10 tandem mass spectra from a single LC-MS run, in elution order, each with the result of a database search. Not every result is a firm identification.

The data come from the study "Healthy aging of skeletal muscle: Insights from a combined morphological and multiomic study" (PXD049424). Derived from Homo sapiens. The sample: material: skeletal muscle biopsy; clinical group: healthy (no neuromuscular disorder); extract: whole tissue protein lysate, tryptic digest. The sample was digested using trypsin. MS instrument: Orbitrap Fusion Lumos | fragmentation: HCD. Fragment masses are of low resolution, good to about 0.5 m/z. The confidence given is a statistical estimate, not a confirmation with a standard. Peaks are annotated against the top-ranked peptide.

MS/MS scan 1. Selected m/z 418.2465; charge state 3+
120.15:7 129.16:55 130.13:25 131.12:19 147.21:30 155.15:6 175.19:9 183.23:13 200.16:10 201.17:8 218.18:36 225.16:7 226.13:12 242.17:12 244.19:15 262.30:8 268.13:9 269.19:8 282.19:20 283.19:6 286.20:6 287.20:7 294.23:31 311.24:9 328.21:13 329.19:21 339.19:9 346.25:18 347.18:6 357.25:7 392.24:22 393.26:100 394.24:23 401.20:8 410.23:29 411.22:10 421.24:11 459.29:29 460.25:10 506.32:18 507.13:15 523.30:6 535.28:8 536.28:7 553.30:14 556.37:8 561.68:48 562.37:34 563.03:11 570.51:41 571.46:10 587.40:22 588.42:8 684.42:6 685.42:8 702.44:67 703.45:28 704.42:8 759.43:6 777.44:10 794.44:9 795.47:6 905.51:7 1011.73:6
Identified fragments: 147.21 y1 +K, 218.18 y2 +A, 346.25 y3 +Q, 459.29 y4 +L, 587.40 y5 +K, 294.23 y5++, 702.44 y6 +D, 401.20 y7++ +V, 1011.73 y9 +D[Dehydrated]L, 506.32 y9++, 570.51 y10++ +Q, 242.17 b2 +LQ, 339.19 b3 +D[Dehydrated], 794.44 b7, 129.16 y1-H2O, 200.16 y2-H2O, 328.21 y3-H2O, 329.19 y3-NH3, 684.42 y6-H2O, 685.42 y6-NH3, 392.24 y7-H2O++, 225.16 b2-NH3, 777.44 b7-NH3, 311.24 a3, 460.25 y4 iso1, 588.42 y5 iso1, 703.45 y6 iso1
ID: LQD[Dehydrated]LVDKLQAK
Assignment confidence: 70%
Could also be: LQDLVD[Dehydrated]KLQAK (confidence 10%); something else (confidence 20%)
Localization is not certain.

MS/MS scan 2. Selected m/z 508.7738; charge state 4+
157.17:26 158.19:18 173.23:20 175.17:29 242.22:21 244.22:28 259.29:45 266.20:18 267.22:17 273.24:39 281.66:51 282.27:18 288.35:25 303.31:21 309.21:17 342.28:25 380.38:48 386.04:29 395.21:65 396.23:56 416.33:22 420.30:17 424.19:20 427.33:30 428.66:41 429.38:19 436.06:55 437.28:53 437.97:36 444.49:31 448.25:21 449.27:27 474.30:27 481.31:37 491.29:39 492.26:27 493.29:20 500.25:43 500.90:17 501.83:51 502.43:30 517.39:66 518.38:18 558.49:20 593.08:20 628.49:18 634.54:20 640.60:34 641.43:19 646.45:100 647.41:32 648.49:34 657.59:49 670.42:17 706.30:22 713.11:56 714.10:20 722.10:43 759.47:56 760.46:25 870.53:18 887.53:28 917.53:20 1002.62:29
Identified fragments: 175.17 y1 +R, 303.31 y2 +K, 416.33 y3 +L, 517.39 y4 +T, 259.29 y4++, 646.45 y5 +E, 759.47 y6 +L, 380.38 y6++, 887.53 y7 +Q, 444.49 y7++, 1002.62 y8 +D, 501.83 y8++, 558.49 y9++ +L, 593.08 y10++ +S[Dehydrated], 657.59 y11++ +E, 722.10 y12++ +E, 640.60 y16+++, 242.22 b2 +IK, 427.33 b4 +NA, 917.53 b8, 157.17 y1-H2O, 870.53 y7-NH3, 628.49 b11-H2O++ or y5-H2O, 518.38 y4 iso1, 647.41 y5 iso1, 760.46 y6 iso1
ID: IKNAYEES[Dehydrated]LDQLETLKR
Assignment confidence: 65%
Could also be: IKNAYEE[Dehydrated]SLDQLETLKR (confidence 20%); something else (confidence 15%)
Localization is not certain.

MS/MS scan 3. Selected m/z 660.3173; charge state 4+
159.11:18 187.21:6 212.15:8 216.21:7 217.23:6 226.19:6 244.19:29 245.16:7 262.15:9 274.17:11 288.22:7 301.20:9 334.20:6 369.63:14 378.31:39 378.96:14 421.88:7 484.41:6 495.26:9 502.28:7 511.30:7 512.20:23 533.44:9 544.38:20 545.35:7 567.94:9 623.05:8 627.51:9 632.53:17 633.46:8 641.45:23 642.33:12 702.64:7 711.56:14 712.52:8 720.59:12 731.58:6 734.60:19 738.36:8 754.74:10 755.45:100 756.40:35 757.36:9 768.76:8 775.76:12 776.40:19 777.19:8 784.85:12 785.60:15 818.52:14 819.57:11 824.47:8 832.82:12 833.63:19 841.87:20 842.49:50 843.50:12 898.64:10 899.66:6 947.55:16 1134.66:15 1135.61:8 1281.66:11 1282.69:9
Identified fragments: 187.21 y3++ +EPK, 544.38 y6 +GGG, 756.40 y8 +PN[Deamidated], 378.96 y8++, 843.50 y9 +S, 755.45 y21+++, 262.15 b2 +FN, 511.30 b10++, 1134.66 b11 +I, 567.94 b11++, 1281.66 b12 +F, 734.60 b13++ +W, 784.85 b14++ +T, 841.87 b15++ +N, 898.64 b16++ +L, 226.19 y2-H2O, 738.36 y8-H2O, 301.20 b3-H2O, 632.53 b12-H2O++, 244.19 y2 or b2-H2O, 641.45 b12++ or y7-H2O, 159.11 immonium W, 545.35 y6 iso1, 757.36 y8 iso1, 1135.61 b11 iso1, 1282.69 b12 iso1
ID: FNGGGHINHSIFWTNLSPN[Deamidated]GGGEPK
Assignment confidence: 40%
Could also be: FNGGGHINHSIFWTNLSPNGGGEPK at M+1 (confidence 35%); FNGGGHINHSIFWTN[Deamidated]LSPNGGGEPK (confidence 15%)
Protein match: Superoxide dismutase [Mn], mitochondrial (SOD2, P04179); Protein's organism: Homo sapiens

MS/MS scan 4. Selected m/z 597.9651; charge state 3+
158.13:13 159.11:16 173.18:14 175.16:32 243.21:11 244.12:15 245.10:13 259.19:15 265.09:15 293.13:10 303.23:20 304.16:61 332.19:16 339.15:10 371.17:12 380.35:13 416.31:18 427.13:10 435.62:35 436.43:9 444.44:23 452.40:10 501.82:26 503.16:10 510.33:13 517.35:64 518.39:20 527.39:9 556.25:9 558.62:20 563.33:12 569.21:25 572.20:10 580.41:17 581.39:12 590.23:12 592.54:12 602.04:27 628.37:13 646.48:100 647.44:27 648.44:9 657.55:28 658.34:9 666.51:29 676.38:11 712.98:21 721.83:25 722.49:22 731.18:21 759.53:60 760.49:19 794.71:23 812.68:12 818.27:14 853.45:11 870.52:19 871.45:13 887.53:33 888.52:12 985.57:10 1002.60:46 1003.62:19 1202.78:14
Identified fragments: 175.16 y1 +R, 303.23 y2 +K, 416.31 y3 +L, 517.35 y4 +T, 259.19 y4++, 646.48 y5 +E, 759.53 y6 +L, 380.35 y6++, 887.53 y7 +Q, 1002.60 y8 +D, 501.82 y8++, 558.62 y9++ +L, 1202.78 y10 +S, 602.04 y10++, 666.51 y11++ +E, 731.18 y12++ +E, 812.68 y13++ +Y, 332.19 b3 +N[Ammonia-loss]AY, 590.23 b5 +EE, 158.13 y1-NH3, 628.37 y5-H2O, 870.52 y7-NH3, 985.57 y8-NH3, 657.55 y11-H2O++, 572.20 b5-H2O, 304.16 a3, 444.44 y7++ or b8-H2O++, 518.39 y4 iso1, 647.44 y5 iso1, 760.49 y6 iso1, 871.45 y7-NH3 iso1, 888.52 y7 iso1, 1003.62 y8 iso1
ID: N[Ammonia-loss]AYEESLDQLETLKR
Assignment confidence: 70%
Could also be: something else (confidence 30%)

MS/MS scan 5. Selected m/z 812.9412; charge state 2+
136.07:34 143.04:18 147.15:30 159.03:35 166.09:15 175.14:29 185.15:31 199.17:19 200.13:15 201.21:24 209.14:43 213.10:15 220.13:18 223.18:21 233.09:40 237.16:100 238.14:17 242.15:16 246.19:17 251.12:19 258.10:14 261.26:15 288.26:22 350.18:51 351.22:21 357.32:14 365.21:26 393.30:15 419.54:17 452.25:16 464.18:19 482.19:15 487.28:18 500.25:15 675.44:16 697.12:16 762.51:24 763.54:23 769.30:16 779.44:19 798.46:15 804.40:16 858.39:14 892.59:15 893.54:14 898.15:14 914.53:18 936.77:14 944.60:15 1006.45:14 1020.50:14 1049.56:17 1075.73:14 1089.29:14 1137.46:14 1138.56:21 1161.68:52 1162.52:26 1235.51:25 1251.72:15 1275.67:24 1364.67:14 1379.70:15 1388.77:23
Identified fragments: 147.15 y1 +K, 246.19 y2 +V, 487.28 y4 +IQ, 1161.68 y10, 1275.67 y11 +N, 1388.77 y12 +I, 237.16 b2 +VH, 350.18 b3 +I, 464.18 b4 +N, 1138.56 b10, 1251.72 b11 +I, 1379.70 b12 +Q, 858.39 b8-H2O, 1006.45 b9-NH3, 209.14 a2, 1162.52 y10 iso1
ID: VHINPN[Deamidated]SLFDIQVK
Assignment confidence: 55%
Could also be: VHINPNSLFDIQ[Deamidated]VK (confidence 5%); something else (confidence 40%)
Localization is not certain.

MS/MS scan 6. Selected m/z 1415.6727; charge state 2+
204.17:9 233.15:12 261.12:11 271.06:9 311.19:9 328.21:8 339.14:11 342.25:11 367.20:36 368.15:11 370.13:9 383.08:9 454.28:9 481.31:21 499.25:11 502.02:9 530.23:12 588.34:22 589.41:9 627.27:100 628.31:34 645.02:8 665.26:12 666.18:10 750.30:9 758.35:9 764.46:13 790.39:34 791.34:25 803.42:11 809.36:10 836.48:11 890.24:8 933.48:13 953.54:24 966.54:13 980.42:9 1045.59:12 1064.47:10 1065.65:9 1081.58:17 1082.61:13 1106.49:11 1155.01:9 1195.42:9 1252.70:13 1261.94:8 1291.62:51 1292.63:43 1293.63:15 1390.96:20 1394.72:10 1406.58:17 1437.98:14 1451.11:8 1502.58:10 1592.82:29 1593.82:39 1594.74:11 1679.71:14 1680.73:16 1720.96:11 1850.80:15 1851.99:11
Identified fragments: 204.17 y2 +GK, 367.20 y3 +Y, 530.23 y4 +Y, 627.27 y5 +P, 790.39 y6 +Y, 953.54 y7 +Y, 1195.42 y9 +LQ[Deamidated], 1593.82 y13, 1680.73 y14 +S, 271.06 b3 +VGN, 370.13 b4 +V, 499.25 b5 +E, 809.36 b7 +YF, 1064.47 y8-H2O, 481.31 b5-H2O, 342.25 a4, 1406.58 prec-H2O++, 368.15 y3 iso1, 628.31 y5 iso1, 1594.74 y13 iso1
ID: VGNVEYFGLGNSPGFPLQ[Deamidated]YYPYYGK
Assignment confidence: 60%
Could also be: VGNVEYFGLGN[Deamidated]SPGFPLQYYPYYGK (confidence 20%); VGNVEYFGLGNSPGFPLQYYPYYGK at M+1 (confidence 10%)
Protein match: Sodium/potassium-transporting ATPase subunit beta-1 (ATP1B1, P05026); Protein's organism: Homo sapiens

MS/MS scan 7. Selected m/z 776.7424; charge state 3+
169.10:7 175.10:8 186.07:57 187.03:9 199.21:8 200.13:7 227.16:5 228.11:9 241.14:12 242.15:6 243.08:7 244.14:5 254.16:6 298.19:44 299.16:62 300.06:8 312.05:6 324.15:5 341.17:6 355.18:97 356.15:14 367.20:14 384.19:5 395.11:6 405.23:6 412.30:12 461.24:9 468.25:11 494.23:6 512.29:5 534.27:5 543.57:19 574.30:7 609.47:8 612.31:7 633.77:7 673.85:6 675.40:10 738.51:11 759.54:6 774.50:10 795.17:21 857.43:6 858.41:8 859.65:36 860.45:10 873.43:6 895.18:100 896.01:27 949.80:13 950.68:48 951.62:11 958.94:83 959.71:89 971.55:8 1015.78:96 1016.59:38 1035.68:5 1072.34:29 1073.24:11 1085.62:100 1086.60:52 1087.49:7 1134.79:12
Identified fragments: 175.10 y1 +R, 405.23 y3 +TE, 534.27 y4 +Q[Deamidated], 609.47 y10++, 673.85 y11++ +E, 738.51 y12++ +E, 795.17 y13++ +I, 859.65 y14++ +E, 895.18 y15++ +A, 958.94 y16++ +Q, 1015.78 y17++ +L, 1072.34 y18++ +L, 186.07 b2 +AN, 299.16 b3 +L, 412.30 b4 +L, 169.10 b2-NH3, 512.29 a5
ID: ANLLQAEIEELRATLEQ[Deamidated]TER
Assignment confidence: 95%
PTMs: deamidation on Q17; Calculated monoisotopic mass: 2327.1969 Da; Precursor error: +3.6 ppm; Share of listed intensity explained: 40%; Bonds covered: 12 of 19

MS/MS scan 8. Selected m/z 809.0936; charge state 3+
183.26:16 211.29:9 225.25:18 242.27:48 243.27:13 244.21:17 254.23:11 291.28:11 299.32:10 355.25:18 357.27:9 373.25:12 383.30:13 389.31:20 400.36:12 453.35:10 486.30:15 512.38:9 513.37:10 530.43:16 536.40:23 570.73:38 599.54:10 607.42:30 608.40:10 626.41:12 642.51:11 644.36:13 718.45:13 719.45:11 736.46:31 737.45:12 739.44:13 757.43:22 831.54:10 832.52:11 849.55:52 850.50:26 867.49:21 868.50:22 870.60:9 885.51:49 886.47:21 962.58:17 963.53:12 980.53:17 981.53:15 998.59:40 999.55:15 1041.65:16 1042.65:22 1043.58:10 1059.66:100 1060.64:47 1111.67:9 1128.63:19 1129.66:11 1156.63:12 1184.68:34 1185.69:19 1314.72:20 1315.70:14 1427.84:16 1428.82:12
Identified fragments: 389.31 y4, 536.40 y5 +F, 607.42 y6 +A, 736.46 y7 +E, 849.55 y8 +L, 962.58 y9 +L, 1059.66 y10 +P, 530.43 y10++, 1314.72 y13 +SAN[Ammonia-loss], 1427.84 y14 +I, 242.27 b2 +IQ, 299.32 b3 +G, 400.36 b4 +T, 513.37 b5 +L, 642.51 b6 +E, 757.43 b7 +D, 885.51 b8 +Q, 998.59 b9 +I, 1111.67 b10 +I, 718.45 y7-H2O, 831.54 y8-H2O, 832.52 y8-NH3, 1041.65 y10-H2O, 1042.65 y10-NH3, 225.25 b2-NH3, 383.30 b4-NH3, 739.44 b7-H2O, 867.49 b8-H2O, 868.50 b8-NH3, 980.53 b9-H2O, 626.41 b12-H2O++, 1156.63 y11 or y22++, 608.40 y6 iso1, 737.45 y7 iso1, 850.50 y8 iso1, 886.47 b8 iso1, 963.53 y9 iso1, 999.55 b9 iso1, 1043.58 y10-NH3 iso1, 1060.64 y10 iso1, 1315.70 y13 iso1, 1428.82 y14 iso1
ID: IQGTLEDQIISAN[Ammonia-loss]PLLEAFGNAK
Assignment confidence: 75%
Could also be: something else (confidence 25%)

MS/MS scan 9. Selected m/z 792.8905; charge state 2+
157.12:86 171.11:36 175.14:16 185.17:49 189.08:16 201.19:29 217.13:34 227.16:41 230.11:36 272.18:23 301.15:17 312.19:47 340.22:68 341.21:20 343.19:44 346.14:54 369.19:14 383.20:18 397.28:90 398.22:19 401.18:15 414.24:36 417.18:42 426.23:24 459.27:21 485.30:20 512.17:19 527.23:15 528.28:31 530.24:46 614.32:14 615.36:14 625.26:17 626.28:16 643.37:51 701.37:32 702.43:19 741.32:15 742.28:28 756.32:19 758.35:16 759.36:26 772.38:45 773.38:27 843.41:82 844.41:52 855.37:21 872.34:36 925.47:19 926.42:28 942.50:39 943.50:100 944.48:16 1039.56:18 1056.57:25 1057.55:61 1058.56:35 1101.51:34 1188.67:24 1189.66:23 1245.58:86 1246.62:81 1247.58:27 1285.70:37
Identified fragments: 175.14 y1 +R, 485.30 y3 +FY, 614.32 y4 +E, 701.37 y5 +S, 772.38 y6 +A, 843.41 y7 +A, 942.50 y8 +V, 1057.55 y9 +D, 1188.67 y10 +M, 1245.58 y11 +G, 227.16 b2 +[Formyl]-VV, 340.22 b3 +I, 397.28 b4 +G, 528.28 b5 +M, 643.37 b6 +D, 742.28 b7 +V, 157.12 y1-H2O, 925.47 y8-NH3, 1039.56 y9-H2O, 625.26 b6-H2O, 312.19 a3, 369.19 a4, 615.36 a6, 398.22 b4 iso1, 702.43 y5 iso1, 773.38 y6 iso1, 844.41 y7 iso1, 1058.56 y9 iso1, 1246.62 y11 iso1
ID: [Formyl]-VVIGMDVAASEFYR
Assignment confidence: 90%
PTMs: formylation on the N-terminus; Calculated monoisotopic mass: 1583.7654 Da; Precursor error: +0.7 ppm; Share of listed intensity explained: 53%; Bonds covered: 11 of 13; Protein match: Beta-enolase (ENO3, P13929); Protein's organism: Homo sapiens

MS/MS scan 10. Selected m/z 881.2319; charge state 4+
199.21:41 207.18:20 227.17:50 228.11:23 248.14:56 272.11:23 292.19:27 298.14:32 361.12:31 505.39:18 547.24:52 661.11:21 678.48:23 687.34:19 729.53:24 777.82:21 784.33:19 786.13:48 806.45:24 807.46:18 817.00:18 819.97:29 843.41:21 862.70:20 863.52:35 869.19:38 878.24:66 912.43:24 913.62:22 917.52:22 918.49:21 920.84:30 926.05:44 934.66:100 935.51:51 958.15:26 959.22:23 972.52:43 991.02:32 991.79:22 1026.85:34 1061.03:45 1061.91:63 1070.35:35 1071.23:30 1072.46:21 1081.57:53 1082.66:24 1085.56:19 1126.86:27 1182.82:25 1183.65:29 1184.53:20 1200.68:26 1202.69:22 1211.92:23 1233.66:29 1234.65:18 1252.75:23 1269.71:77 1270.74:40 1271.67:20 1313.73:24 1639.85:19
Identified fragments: 248.14 y2 +TK, 361.12 y3 +I, 547.24 y4 +W, 678.48 y5 +M, 1183.65 y9, 227.17 b2 +II, 298.14 b3 +A, 806.45 b14++, 878.24 b16++ +GS, 934.66 b17++ +I, 991.02 b18++ +L, 1026.85 b19++ +A, 1070.35 b20++ +S, 1126.86 b21++ +L, 863.52 b24+++ +STF, 917.52 y7-H2O, 869.19 b16-H2O++, 1061.03 b20-H2O++, 1211.92 b23-H2O++, 199.21 a2, 1184.53 y9 iso1
ID: IIAPPERKYSVWIGGSILASLSTFQQ[Deamidated]MWITK
Assignment confidence: 40%
Could also be: IIAPPERKYSVWIGGSILASLSTFQQMWITK at M+1 (confidence 40%); IIAPPERKYSVWIGGSILASLSTFQ[Deamidated]QMWITK (confidence 15%)
Protein match: Actin, alpha skeletal muscle (ACTA1, P68133); Protein's organism: Homo sapiens